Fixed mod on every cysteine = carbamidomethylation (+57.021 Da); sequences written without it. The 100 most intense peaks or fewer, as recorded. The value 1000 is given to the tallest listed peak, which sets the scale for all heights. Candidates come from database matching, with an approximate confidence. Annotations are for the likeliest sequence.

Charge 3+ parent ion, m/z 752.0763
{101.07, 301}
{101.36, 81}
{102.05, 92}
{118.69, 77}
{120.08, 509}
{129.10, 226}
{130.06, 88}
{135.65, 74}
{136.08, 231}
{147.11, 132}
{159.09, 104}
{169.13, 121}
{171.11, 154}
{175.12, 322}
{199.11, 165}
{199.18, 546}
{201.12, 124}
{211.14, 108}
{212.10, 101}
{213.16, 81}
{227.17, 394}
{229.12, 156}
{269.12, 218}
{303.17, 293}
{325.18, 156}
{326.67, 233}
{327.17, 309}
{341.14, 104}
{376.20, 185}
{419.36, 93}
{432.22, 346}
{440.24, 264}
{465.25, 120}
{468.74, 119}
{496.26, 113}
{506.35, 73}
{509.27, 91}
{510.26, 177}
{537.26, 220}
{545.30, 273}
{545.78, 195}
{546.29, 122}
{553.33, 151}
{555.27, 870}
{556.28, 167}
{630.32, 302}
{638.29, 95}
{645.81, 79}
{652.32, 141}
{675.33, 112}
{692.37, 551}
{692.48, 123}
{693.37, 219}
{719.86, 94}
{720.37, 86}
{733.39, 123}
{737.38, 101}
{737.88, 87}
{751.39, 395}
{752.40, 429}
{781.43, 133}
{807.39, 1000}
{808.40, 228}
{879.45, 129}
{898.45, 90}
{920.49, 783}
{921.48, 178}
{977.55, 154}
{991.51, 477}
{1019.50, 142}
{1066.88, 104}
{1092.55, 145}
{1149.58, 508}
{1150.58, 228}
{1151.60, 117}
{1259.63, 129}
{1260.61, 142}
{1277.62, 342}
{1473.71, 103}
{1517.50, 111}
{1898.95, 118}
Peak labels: imm. Q (101.07), imm. E (102.05), imm. F (120.08), int PT-CO (171.11), y1 (175.12), int PT (199.11), a2 (199.18), int ID-CO (201.12), int LP (211.14), b2 (227.17), int ID (229.12), y2 (303.17), int PVQ (325.18), int PTGA (327.17), y3 (432.22), int PTGAI (440.24), y8²⁺ (496.26), y4 (545.30), b6 (553.33), int PTGAID (555.27), int PTGAID iso1 (556.28), y11-H2O²⁺ (630.32), y5-NH3 (675.33), y5 (692.37), y5 iso1 (693.37), y13²⁺ (737.38), y13²⁺ iso1 (737.88), b8 (781.43), y6 (807.39), y6 iso1 (808.40), y7 (920.49), b10 (977.55), y8 (991.51), y9 (1092.55), y10 (1149.58), y11-H2O (1259.63), y11-NH3 (1260.61), y11 (1277.62)
Peptide call: ILPTGAIDPVQGTALDFLEQR
ID confidence: confident
PTMs: none; Chemical formula: C101H164N26O32; Calculated mass: 2253.2005 Da; Precursor mass error: +2.9 ppm; Matched intensity: 65%; Neutral mass: 2253.207 Da; Residues whose order the peaks leave open: P3-A6, I7-D8, P9-V10

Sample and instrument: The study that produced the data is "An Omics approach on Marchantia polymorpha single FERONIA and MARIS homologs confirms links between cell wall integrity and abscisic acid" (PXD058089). This sample is of Marchantia polymorpha origin. Sample conditions: run type: fraction series; material: thallus with rhizoids; pooled conditions: Tak-1, Tak-2, Mpfer-1, Mpmri-1; extract: strong cation exchange fractionation; fraction: SCX fraction 8. Digested with trypsin. Recorded with HCD fragmentation (instrument: Q Exactive Plus).